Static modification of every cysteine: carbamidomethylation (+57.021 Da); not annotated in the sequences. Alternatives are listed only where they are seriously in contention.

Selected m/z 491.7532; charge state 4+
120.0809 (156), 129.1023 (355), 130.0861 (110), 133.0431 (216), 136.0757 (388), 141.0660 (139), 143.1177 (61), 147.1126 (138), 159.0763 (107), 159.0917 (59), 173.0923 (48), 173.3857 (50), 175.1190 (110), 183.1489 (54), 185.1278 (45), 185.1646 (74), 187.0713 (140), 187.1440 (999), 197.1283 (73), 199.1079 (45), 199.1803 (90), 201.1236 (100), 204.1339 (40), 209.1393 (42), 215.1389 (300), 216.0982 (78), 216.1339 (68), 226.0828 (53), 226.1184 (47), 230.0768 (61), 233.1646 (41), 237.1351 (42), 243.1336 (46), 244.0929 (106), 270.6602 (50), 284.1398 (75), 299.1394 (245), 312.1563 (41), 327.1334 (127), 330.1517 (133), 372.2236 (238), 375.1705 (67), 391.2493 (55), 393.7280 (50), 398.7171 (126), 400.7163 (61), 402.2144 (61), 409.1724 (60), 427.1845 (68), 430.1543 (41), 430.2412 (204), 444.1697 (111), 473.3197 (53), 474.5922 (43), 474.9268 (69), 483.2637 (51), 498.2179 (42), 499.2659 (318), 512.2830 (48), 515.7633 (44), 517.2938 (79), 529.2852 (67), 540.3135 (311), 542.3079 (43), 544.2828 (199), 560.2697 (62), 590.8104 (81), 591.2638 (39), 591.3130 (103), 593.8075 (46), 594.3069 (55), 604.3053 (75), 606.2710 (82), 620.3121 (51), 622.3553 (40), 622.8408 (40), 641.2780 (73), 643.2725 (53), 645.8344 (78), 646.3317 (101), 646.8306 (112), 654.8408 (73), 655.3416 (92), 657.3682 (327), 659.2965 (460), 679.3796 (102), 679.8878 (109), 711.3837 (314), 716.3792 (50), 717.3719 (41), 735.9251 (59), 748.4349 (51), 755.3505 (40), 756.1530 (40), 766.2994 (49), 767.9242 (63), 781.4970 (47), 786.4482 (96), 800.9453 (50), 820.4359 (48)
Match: ADNEILQM(ox)HDLKPAPGAK
Assignment confidence: 99%
PTMs: oxidation on M8
Theoretical neutral mass: 1962.9833 Da
Error: +0.2 ppm
Share of listed intensity explained: 29%
Cleavages seen: 10 of 17
Precursor neutral mass: 1962.984 Da
Identified fragments: [(129.1023, "y1-H2O"), (130.0861, "y1-NH3"), (147.1126, "y1"), (159.0763, "a2"), (187.0713, "b2"), (201.1236, "y2-NH3"), (226.1184, "internal APG"), (270.6602, "y6(2+)"), (372.2236, "y4"), (391.2493, "y8(2+)"), (430.1543, "b4"), (474.5922, "y13(3+)"), (474.9268, "y13(3+) iso1"), (512.2830, "y14(3+)"), (517.2938, "y10(2+)"), (540.3135, "y6"), (590.8104, "y11(2+)"), (591.3130, "y11(2+) iso1"), (622.8408, "y12-CH4SO(2+)"), (645.8344, "y12-H2O(2+)"), (646.3317, "y12-NH3(2+)"), (646.8306, "y12-NH3(2+) iso1"), (654.8408, "y12(2+)"), (655.3416, "y12(2+) iso1"), (679.3796, "y13-CH4SO(2+)"), (711.3837, "y13(2+)"), (735.9251, "y14-CH4SO(2+)"), (767.9242, "y14(2+)"), (781.4970, "y8")]

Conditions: Label-free metaproteomics of stool microbes from healthy volunteers and ulcerative colitis patients, run in parallel with 16S rRNA sequencing, to find proteins differing between the groups. A subset of samples was also enriched with a biotinylated fluorophosphonate probe to profile active serine hydrolases. Conditions of this sample: organism: human gut microbiota; material: fecal microbes (stool). The peptides come from proteins digested with trypsin. Data were collected with HCD fragmentation on Orbitrap Fusion.